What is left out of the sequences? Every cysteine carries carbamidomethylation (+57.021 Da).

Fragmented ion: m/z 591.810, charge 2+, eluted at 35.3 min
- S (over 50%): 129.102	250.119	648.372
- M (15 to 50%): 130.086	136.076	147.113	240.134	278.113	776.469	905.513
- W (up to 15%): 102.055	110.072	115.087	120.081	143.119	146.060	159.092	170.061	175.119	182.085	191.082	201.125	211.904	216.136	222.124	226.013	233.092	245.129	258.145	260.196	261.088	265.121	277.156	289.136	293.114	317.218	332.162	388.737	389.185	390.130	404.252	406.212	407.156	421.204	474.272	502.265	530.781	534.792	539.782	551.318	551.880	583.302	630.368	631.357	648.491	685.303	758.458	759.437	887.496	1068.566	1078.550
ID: NYEKPFSGLK 0.99
Modified residues: none; Elemental formula: C55H83N13O16; Calculated monoisotopic mass: 1181.6081 Da; Matched intensity: 85%; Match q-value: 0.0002; Taxon: Clostridioides difficile; Order not shown by the fragments: none
Labelled peaks:
102.06	imm E
120.08	imm F
129.10	y1-H2O
130.09	y1-NH3
136.08	imm Y
147.11	y1
240.13	int EK-H2O
245.13	int PF
250.12	a2
258.15	int EK
260.20	y2
261.09	b2-NH3
265.12	int YE-CO
278.11	b2
293.11	int YE
317.22	y3
332.16	int PFS
388.74	y7^2
389.19	int PFSG
390.13	b3-NH3
404.25	y4
407.16	b3
502.27	int EKPF
534.79	y9^2
551.32	y5
583.30	precursor-NH3^2
630.37	y6-H2O
648.37	y6
758.46	y7-H2O
759.44	y7-NH3
776.47	y7
887.50	y8-H2O
905.51	y8
1068.57	y9

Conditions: Biological source: Clostridioides difficile 630. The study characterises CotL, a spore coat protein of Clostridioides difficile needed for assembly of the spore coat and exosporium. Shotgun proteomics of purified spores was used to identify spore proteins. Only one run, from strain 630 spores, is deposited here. The sample: strain: 630; material: spores; extract: total spore proteins, urea 8 M. Digest: trypsin. Instrument: Q Exactive HF, HCD.